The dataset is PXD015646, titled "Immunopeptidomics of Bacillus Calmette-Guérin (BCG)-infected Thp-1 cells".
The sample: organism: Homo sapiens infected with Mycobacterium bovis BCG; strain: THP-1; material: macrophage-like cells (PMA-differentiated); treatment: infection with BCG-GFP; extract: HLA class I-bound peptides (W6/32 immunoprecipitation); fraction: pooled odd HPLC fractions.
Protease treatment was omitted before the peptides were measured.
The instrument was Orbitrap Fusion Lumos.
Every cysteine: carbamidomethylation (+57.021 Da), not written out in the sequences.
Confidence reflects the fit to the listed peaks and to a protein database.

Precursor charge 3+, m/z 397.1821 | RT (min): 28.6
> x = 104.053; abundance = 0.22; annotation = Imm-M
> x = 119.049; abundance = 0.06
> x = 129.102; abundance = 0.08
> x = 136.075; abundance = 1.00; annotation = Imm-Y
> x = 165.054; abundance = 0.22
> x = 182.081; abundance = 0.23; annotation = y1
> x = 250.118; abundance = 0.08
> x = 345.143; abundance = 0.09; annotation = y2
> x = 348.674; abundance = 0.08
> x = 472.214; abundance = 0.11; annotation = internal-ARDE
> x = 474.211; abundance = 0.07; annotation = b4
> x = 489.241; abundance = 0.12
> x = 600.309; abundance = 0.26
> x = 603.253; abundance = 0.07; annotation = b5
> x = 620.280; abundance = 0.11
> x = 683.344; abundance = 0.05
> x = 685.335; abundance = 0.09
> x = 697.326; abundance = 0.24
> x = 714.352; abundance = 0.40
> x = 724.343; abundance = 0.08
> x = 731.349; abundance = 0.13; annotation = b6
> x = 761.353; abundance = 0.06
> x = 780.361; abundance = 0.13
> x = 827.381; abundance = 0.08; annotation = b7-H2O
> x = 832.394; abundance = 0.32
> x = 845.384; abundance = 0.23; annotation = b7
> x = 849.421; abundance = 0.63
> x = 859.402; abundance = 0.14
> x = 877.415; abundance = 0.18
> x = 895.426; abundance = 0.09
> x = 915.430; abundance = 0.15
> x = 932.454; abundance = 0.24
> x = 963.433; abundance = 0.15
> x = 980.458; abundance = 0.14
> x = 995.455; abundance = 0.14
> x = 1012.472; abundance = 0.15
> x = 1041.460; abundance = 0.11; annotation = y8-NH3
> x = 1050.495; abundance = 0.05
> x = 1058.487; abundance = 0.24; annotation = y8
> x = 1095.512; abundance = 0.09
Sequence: MARDEKNYY, high
Modified residues: none; Calculated mass: 1188.5234 Da; Precursor error: +0.9 ppm; Matched intensity: 36%; Backbone bonds with an ion: 6 of 8; Precursor neutral mass: 1188.524 Da; Stretches of unproven order: A2-D4